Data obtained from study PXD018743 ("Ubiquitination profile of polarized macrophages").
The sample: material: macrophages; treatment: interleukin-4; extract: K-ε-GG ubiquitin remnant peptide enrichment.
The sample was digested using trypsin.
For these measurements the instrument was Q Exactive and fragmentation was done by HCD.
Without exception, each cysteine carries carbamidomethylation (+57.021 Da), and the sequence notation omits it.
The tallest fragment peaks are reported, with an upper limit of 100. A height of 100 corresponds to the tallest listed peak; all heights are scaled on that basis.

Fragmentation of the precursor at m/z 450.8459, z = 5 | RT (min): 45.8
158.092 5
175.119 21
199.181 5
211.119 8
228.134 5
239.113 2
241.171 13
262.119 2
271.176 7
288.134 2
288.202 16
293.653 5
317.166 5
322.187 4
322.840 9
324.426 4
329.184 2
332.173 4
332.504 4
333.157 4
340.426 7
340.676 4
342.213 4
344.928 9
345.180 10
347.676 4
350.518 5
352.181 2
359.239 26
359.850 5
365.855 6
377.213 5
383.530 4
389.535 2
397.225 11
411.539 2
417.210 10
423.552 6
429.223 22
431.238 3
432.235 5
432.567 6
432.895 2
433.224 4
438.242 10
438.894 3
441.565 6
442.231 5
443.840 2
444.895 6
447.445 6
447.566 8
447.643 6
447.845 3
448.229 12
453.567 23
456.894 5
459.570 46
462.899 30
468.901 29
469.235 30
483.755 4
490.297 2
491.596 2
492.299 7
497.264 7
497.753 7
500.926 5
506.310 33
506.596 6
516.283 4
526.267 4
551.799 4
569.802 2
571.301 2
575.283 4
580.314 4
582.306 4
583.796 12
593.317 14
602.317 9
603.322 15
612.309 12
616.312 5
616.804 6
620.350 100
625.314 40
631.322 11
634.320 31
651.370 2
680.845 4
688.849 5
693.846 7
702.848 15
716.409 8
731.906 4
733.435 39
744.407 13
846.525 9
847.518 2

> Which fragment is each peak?
y1-NH3 158.092, y1 175.119, internal HT-CO 211.119, internal LN 228.134, internal HT 239.113, internal NF 262.119, y2-NH3 271.176, y2 288.202, b8^3 332.173, b8^3 M+1 332.504, internal NFA 333.157, y3-NH3 342.213, y3 359.239, b9^3 365.855, b10^3 389.535, b7^2 429.223, p-NH3^5 447.445, p-NH3^5 M+1 447.643, p-NH3^5 M+2 447.845, b12^3 468.901, b12^3 M+1 469.235, b8^2 497.753, y4 506.310, b13^3 506.596, b10-NH3^2 575.283, b15^3 582.306, b10^2 583.796, y5-NH3 603.322, y5 620.350, b11-H2O^2 625.314, b16^3 631.322, b11^2 634.320, b12-H2O^2 693.846, b12^2 702.848, y6-NH3 716.409, y6 733.435, y7 846.525

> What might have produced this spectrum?
RRPVM(+15.99)SNHTATHILNFALR - 99%

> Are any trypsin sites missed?
The number of missed sites is 1: after R1.

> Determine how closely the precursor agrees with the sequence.
Error in ppm: -1.4 (calculated m/z 450.8466).

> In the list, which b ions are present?
b7, b8, b9, b10, b11, b12, b13, b15 and b16.